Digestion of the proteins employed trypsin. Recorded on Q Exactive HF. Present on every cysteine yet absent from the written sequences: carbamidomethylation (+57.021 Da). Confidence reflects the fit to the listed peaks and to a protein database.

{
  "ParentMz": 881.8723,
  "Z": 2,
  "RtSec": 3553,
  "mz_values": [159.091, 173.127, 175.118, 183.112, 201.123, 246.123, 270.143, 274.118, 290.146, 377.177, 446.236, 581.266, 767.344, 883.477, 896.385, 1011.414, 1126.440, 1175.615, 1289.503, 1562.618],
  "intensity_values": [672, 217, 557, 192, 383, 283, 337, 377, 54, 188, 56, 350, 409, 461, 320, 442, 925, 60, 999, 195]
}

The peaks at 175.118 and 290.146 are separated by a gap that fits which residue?
Peak-to-peak difference 115.028; matches asparagine (N) with deamidation, residue mass 115.027.

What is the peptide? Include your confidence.
VTSWYDN(+0.98)EWGFSN(+0.98)R
P(correct): 0.99
Other candidates: -

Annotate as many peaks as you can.
159.091 [imm(W)], 173.127 [a2], 175.118 [y1], 183.112 [b2-H2O], 201.123 [b2], 246.123 [SW-CO internal], 270.143 [b3-H2O], 274.118 [SW internal], 290.146 [y2], 377.177 [y3], 581.266 [y5], 767.344 [y6], 896.385 [y7], 1011.414 [y8], 1126.440 [y9], 1289.503 [y10], 1562.618 [y12]

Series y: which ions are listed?
y1, y2, y3, y5, y6, y7, y8, y9, y10 and y12.